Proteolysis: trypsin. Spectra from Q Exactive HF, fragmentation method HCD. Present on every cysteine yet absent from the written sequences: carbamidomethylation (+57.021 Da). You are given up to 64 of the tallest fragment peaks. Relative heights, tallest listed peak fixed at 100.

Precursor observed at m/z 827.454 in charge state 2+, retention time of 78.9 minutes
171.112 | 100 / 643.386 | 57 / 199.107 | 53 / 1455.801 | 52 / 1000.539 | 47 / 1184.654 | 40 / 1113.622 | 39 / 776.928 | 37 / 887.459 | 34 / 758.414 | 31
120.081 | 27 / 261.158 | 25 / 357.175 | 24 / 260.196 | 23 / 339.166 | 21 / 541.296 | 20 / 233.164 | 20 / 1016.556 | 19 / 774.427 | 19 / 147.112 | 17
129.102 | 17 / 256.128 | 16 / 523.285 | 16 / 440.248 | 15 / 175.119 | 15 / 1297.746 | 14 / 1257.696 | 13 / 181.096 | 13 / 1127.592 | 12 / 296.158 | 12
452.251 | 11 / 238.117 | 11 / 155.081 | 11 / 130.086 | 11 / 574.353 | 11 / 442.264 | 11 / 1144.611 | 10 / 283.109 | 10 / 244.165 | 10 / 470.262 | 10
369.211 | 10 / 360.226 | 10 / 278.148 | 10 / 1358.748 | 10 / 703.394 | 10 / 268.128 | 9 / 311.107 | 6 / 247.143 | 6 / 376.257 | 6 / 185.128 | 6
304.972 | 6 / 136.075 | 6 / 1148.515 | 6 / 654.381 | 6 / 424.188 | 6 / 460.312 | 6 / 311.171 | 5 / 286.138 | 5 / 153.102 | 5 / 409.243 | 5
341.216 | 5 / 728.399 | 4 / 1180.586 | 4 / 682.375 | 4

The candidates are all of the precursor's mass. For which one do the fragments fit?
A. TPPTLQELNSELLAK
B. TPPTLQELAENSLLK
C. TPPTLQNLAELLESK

B fits best.

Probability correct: 0.99
Marked peaks: y1-H2O at 129.102 | y1-NH3 at 130.086 | y1 at 147.112 | a2 at 171.112 | b2-H2O at 181.096 | b2 at 199.107 | y2 at 260.196 | b3-H2O at 278.148 | b3 at 296.158 | int(PPTL) at 409.243 | int(PTLQ) at 440.248 | y4 at 460.312 | y5 at 574.353 | int(PTLQEL) at 682.375 | y6 at 703.394 | y13²⁺ at 728.399 | y7 at 774.427 | y14²⁺ at 776.928 | y9 at 1016.556 | y10-NH3 at 1127.592 | y10 at 1144.611 | y11 at 1257.696 | y12 at 1358.748 | y13 at 1455.801